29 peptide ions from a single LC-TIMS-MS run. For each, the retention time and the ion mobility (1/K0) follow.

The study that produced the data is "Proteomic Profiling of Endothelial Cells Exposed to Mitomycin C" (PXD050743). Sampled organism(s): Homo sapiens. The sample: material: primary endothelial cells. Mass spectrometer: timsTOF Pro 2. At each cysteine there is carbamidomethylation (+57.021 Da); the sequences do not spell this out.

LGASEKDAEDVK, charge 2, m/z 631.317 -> 1/K0 0.944, RT 8.1 min
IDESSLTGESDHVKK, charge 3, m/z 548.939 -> 1/K0 0.824, RT 11.5 min
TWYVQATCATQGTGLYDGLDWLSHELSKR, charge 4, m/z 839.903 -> 1/K0 1.040, RT 59.8 min
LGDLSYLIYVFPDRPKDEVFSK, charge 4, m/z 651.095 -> 1/K0 0.928, RT 56.7 min
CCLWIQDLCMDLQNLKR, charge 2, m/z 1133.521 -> 1/K0 1.319, RT 58.7 min
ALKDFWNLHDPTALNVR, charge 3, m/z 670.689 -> 1/K0 0.893, RT 43.4 min
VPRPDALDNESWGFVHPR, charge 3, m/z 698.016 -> 1/K0 0.968, RT 34.5 min
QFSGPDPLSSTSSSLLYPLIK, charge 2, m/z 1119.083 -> 1/K0 1.339, RT 59.7 min
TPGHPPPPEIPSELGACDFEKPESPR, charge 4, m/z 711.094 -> 1/K0 0.992, RT 32.2 min
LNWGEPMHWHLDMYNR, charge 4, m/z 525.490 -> 1/K0 0.847, RT 45.3 min
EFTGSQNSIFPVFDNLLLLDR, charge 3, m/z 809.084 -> 1/K0 0.939, RT 63.5 min
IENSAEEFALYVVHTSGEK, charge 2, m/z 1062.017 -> 1/K0 1.327, RT 46.9 min
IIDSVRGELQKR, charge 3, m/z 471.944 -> 1/K0 0.785, RT 13.4 min
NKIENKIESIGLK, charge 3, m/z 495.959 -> 1/K0 0.786, RT 19.9 min
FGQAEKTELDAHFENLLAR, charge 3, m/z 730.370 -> 1/K0 1.004, RT 38.7 min
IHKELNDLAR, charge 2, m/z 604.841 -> 1/K0 0.940, RT 9.4 min
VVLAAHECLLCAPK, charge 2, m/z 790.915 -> 1/K0 1.122, RT 27.3 min
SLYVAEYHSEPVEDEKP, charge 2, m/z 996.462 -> 1/K0 1.199, RT 22.6 min
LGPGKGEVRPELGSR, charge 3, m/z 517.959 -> 1/K0 0.847, RT 12.3 min
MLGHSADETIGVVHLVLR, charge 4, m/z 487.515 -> 1/K0 0.835, RT 44.1 min
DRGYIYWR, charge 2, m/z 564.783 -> 1/K0 0.910, RT 22.3 min
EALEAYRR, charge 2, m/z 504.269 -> 1/K0 0.866, RT 8.9 min
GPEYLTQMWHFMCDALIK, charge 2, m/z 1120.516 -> 1/K0 1.296, RT 62.1 min
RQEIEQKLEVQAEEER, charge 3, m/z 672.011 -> 1/K0 0.937, RT 15.4 min
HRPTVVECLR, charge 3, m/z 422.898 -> 1/K0 0.749, RT 10.3 min
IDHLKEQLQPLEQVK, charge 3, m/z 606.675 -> 1/K0 0.886, RT 23.6 min
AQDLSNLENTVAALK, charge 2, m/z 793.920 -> 1/K0 1.062, RT 43.9 min
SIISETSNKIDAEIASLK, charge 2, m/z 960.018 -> 1/K0 1.183, RT 50.8 min
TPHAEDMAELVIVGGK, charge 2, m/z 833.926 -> 1/K0 1.100, RT 35.8 min